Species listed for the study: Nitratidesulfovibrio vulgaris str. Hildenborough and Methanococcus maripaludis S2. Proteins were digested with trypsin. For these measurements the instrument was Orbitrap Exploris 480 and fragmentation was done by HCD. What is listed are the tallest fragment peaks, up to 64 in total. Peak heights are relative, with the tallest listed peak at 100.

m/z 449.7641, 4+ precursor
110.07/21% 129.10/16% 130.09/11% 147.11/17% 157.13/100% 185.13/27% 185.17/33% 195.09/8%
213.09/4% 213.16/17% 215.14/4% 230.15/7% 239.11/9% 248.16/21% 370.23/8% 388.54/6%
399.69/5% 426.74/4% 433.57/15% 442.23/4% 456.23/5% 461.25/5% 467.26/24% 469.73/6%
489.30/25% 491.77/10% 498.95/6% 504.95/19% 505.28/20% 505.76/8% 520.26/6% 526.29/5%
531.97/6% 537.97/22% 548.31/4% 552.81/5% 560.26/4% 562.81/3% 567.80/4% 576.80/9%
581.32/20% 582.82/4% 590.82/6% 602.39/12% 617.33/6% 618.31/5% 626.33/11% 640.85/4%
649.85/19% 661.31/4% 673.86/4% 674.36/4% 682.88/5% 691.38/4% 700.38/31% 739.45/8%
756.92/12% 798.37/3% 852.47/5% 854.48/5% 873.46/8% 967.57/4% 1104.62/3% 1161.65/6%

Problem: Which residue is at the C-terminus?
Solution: K, that is, lysine.

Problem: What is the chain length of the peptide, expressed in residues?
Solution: The peptide is 17 residues long.

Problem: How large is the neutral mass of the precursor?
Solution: Take the m/z, subtract 1.00728, multiply what remains by 4, and you get 1795.027 Da.

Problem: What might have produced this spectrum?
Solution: AIVLTHGHLDHIGAITK, probability 99%

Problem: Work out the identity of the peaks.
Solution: y1 = 147.11; y2 = 248.16; y5 = 489.30; y6 = 602.39; y7 = 739.45; y7++ = 370.23; y8 = 854.48; y9 = 967.57; y10 = 1104.62; y10++ = 552.81; y11 = 1161.65; y11++ = 581.32; y12++ = 649.85; y12+++ = 433.57; y13++ = 700.38; y13+++ = 467.26; y14++ = 756.92; y14+++ = 504.95; y15+++ = 537.97; b2 = 185.13; b13++ = 682.88; y1-H2O = 129.10; y1-NH3 = 130.09; y2-H2O = 230.15; y12-H2O++ = 640.85; y13-H2O++ = 691.38; a2 = 157.13; IV-CO internal = 185.17; HG internal = 195.09; IV internal = 213.16; LT internal = 215.14; TH internal = 239.11; imm(H) = 110.07; y14+++ M+1 = 505.28